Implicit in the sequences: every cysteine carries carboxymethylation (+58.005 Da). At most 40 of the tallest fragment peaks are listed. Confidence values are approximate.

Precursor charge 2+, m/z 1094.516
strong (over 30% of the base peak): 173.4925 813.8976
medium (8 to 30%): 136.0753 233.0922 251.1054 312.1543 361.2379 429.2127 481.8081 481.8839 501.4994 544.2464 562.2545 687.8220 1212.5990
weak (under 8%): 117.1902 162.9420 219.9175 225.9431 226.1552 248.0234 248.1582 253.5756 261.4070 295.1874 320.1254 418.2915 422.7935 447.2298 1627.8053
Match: [Gln->pyro-Glu]-QISYSPGVCSIEHQQEITK - highly likely, 90%
Mods: cyclisation to pyroglutamate on the N-terminus
Formula: C94H146N24O34S
Bond coverage: 5 of 18
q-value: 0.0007
Taxon: Homo sapiens
Measured neutral mass: 2187.017 Da
Order not shown by the fragments: Q1-S3, Y4-S5, P6-C9, S10-E16, T18-K19
Assignments: 813.8976 (y14^2); 136.0753 (immonium Y); 562.2545 (b5); 312.1543 (b3); 1212.5990 (y10); 544.2464 (b5-H2O); 361.2379 (y3); 248.1582 (y2)

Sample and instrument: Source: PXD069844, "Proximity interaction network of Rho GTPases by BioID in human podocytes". In terms of species, the sample is from Homo sapiens. Doxycycline-induced BirA-Rho GTPase, 50 uM biotin 16 h, RIPA lysis, streptavidin pulldown, gel stacking band, trypsin digestion, nanoLC 3 h gradient, Orbitrap Fusion HCD, Mascot search. The protease here was trypsin. Instrument used: Orbitrap Fusion.